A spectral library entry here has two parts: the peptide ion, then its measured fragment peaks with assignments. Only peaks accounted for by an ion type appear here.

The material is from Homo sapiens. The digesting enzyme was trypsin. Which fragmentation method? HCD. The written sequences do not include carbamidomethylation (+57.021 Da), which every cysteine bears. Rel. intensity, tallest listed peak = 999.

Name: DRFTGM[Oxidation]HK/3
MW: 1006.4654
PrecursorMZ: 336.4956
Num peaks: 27
74.061 733 y1²⁺
84.081 727 imm K-NH3
88.040 247 a1
110.071 684 imm H
112.087 37 imm R-NH3
120.081 999 imm F
129.102 272 y1-H2O
130.086 177 y1-NH3
147.112 184 y1
251.624 38 b4-H2O²⁺
255.108 647 b2-NH3
260.628 27 b4²⁺
266.162 181 y2-H2O
272.135 788 b2
284.171 290 y2
285.100 25 M[Oxidation]H internal
315.162 115 precursor-CH4SO³⁺
315.495 123 precursor-CH4SO³⁺+i
367.207 81 y3-CH4SO
391.209 171 a3
419.203 287 b3
424.230 328 y4-CH4SO
488.226 152 y4
502.240 39 b4-H2O
525.273 73 y5-CH4SO
577.268 75 b5
724.307 28 b6
ID confidence: 99%

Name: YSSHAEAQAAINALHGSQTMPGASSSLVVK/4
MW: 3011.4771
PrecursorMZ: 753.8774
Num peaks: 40
226.118 65 PGA internal
246.181 60 y2
313.150 30 PGAS internal
437.687 66 b8²⁺
447.200 36 a4
472.774 675 y10²⁺
473.207 95 b9²⁺
475.194 53 b4
508.725 80 b10²⁺
518.235 32 a5
545.365 32 y5
546.230 82 b5
632.398 54 y6
646.642 26 b19³⁺
657.809 33 b13²⁺
675.268 86 b6
719.430 122 y7
746.307 84 b7
782.875 68 b15²⁺
790.466 97 y8
811.390 32 b16²⁺
845.896 36 b17-H2O²⁺
846.396 48 b17-NH3²⁺
847.489 249 y9
854.904 54 b17²⁺
874.368 101 b8
909.933 58 b18-H2O²⁺
918.934 161 b18²⁺
926.529 28 y10-H2O
944.541 999 y10
945.401 64 b9
960.452 449 b19-H2O²⁺
969.457 198 b19²⁺
1016.443 154 b10
1025.976 64 b20-H2O²⁺
1034.980 44 b20²⁺
1035.481 82 b20²⁺+i
1129.529 63 b11
1314.609 42 b13
1427.693 52 b14
ID confidence: 99%

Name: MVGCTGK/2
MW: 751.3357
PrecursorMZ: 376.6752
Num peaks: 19
72.082 210 imm V
74.061 117 imm T
84.081 189 imm K-NH3
104.053 933 imm M
129.102 209 y1-H2O
130.086 52 y1-NH3
133.043 32 imm C(cam)
147.113 139 y1
186.123 42 y2-H2O
203.121 999 a2
204.137 167 y2
218.059 70 GC internal
231.116 72 b2
287.172 44 y3-H2O
305.182 305 y3
317.127 25 VGC internal
465.212 68 y4
522.234 625 y5
621.302 256 y6
ID confidence: 99%

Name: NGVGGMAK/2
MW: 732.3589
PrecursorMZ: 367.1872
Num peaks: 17
72.081 442 imm V
84.081 999 imm K-NH3
87.056 237 a1
104.053 216 imm M
129.102 720 y1-H2O
130.086 316 y1-NH3
144.077 112 a2
147.113 472 y1
172.072 239 b2
201.123 702 y2-NH3
218.149 327 y2
246.091 98 GGM internal
317.128 45 GGMA internal
406.213 84 y4
463.232 581 y5
562.298 72 y6
619.321 40 y7
ID confidence: 98%

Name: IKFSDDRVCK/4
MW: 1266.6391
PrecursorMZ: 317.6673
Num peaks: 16
112.087 82 imm R-NH3
120.081 994 imm F
129.102 999 y1-H2O
130.086 291 y1-NH3
133.043 110 imm C(cam)
147.113 548 y1
281.659 75 y4²⁺
307.143 79 y2
339.173 310 y5²⁺
389.250 70 b3
406.213 186 y3
440.201 203 y7²⁺
513.737 258 y8²⁺
677.334 84 y5
792.364 110 y6
879.395 129 y7
ID confidence: 99%